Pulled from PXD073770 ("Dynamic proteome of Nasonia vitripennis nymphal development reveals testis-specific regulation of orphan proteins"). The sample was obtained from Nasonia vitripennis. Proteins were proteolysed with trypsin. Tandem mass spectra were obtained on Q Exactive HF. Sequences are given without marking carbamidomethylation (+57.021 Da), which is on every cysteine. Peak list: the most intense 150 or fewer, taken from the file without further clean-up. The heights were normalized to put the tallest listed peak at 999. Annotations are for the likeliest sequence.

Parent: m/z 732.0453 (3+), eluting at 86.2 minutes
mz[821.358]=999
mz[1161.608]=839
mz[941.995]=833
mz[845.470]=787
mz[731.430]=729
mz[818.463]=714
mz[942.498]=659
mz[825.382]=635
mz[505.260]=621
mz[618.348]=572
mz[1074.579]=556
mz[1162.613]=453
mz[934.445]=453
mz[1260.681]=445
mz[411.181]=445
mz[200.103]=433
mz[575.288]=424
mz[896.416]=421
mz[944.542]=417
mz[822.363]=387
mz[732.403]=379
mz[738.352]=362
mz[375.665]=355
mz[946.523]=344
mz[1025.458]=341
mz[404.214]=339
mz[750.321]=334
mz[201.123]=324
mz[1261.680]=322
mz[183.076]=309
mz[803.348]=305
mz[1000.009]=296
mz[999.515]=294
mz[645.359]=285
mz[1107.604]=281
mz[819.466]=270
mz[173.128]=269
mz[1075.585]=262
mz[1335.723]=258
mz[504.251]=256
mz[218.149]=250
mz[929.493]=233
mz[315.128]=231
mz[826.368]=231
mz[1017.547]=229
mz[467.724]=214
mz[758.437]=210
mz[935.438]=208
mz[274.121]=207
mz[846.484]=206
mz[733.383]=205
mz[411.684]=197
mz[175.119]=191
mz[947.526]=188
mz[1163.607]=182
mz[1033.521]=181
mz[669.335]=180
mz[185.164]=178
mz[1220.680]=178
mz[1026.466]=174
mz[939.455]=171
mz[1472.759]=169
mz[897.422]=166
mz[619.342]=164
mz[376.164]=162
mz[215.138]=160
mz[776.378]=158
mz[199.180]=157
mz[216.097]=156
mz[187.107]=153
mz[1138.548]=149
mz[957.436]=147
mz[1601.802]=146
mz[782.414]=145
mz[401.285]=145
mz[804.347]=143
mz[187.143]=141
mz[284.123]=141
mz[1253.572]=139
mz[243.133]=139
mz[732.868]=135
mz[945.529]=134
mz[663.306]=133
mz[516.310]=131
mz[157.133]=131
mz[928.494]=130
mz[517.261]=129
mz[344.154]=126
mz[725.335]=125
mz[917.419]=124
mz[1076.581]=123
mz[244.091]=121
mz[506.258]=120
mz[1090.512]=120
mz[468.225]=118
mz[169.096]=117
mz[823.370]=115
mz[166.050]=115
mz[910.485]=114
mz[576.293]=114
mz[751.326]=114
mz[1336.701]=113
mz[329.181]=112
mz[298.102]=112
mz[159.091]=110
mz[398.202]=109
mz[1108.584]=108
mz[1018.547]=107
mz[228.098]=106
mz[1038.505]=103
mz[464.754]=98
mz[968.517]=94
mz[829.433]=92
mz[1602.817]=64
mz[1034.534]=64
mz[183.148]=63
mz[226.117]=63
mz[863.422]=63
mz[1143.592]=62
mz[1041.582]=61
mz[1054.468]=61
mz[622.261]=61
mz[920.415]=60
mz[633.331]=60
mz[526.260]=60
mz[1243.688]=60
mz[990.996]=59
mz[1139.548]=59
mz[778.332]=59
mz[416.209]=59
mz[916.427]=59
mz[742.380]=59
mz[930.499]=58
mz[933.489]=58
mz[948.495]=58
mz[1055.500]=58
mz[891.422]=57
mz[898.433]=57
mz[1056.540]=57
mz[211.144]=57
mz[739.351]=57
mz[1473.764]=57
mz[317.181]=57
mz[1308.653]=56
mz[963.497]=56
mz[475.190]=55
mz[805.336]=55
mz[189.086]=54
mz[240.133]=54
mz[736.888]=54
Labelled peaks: {"218.149": "y2 +AK", "404.214": "y4 +GE", "505.260": "y5 +T", "618.348": "y6 +L", "818.463": "y8 +SI", "946.523": "y9 +Q", "1017.547": "y10 +A", "1074.579": "y11 +G", "1161.608": "y12 +S", "1260.681": "y13 +V", "274.121": "b2 +LC", "475.190": "b5 +GSG", "622.261": "b6 +F", "750.321": "b7 +Q", "821.358": "b8 +A", "934.445": "b9 +I", "1033.521": "b10 +V", "201.123": "y2-17", "329.181": "y3-18", "928.494": "y9-18", "929.493": "y9-17", "464.754": "y9-18^2", "1143.592": "y12-18", "803.348": "b8-18", "916.427": "b9-18", "917.419": "b9-17", "216.097": "int SGA", "344.154": "int SGAQ", "751.326": "b7 iso1", "804.347": "b8-18 iso1", "819.466": "y8 iso1", "822.363": "b8 iso1", "823.370": "b8 iso2", "930.499": "y9-17 iso1", "947.526": "y9 iso1", "1018.547": "y10 iso1", "1075.585": "y11 iso1", "1076.581": "y11 iso2", "1162.613": "y12 iso1", "1163.607": "y12 iso2", "1261.680": "y13 iso1"}
Hits: {"LCGSGFQAIVSGAQSILTGEAK": "near certain, 99%"}
Mods: only the fixed ones
Theoretical neutral mass: 2193.1100 Da
Mass error: +1.9 ppm
Cleavages seen: 15 of 21
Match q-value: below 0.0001
Protein match: Uncharacterized protein (100115937, A0A7M7GG25)
Protein's organism: Nasonia vitripennis